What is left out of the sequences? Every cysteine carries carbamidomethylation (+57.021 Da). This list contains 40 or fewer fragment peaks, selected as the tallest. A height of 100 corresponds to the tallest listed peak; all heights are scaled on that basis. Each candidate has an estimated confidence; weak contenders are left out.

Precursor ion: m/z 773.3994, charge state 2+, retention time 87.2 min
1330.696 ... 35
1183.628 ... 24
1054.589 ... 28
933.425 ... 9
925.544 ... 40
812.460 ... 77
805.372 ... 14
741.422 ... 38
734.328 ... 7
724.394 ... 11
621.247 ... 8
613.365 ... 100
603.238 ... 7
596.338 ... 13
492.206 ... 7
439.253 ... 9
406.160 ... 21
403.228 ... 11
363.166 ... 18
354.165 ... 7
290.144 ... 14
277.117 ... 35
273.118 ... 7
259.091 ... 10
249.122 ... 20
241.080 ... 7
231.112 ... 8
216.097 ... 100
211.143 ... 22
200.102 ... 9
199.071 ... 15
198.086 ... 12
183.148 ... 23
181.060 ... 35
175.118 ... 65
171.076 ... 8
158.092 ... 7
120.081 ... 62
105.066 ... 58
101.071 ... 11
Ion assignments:
613.365	y5
216.097	b2
812.460	y7
175.118	y1
120.081	F immonium
925.544	y8
741.422	y6
277.117	internal-FE
1330.696	y11
1054.589	y9
1183.628	y10
183.148	internal-PL-CO
211.143	internal-PL
406.160	internal-FEE
249.122	internal-FE-CO
363.166	b3
199.071	b2-NH3
290.144	y2
805.372	b7
596.338	y5-NH3
198.086	b2-H2O
403.228	y3
101.071	Q immonium
724.394	y6-NH3
259.091	internal-EE
200.102	internal-AQ
439.253	internal-PLLD
933.425	b8
621.247	b5
241.080	internal-EE-H2O
603.238	b5-H2O
273.118	y2-NH3
734.328	b6
492.206	b4
158.092	y1-NH3
Top candidate: SQFEELAQPLLDR
Certainty: secure, 99%
Calculated mass: 1544.7835 Da
Intensity explained: 89%
Backbone bonds with an ion: 10 of 12
Species: Brugia malayi
Neutral mass: 1544.784 Da
Stretches of unproven order: S1-Q2, P9-L10

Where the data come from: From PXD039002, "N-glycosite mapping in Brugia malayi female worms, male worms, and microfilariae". Organism: Brugia malayi. Experimental condition: material: whole worms; time: adult female; treatment: PNGase F deglycosylation in 18O water; extract: total tryptic peptides (no enrichment). Protease used: trypsin. For these measurements the instrument was Q Exactive and fragmentation was done by HCD.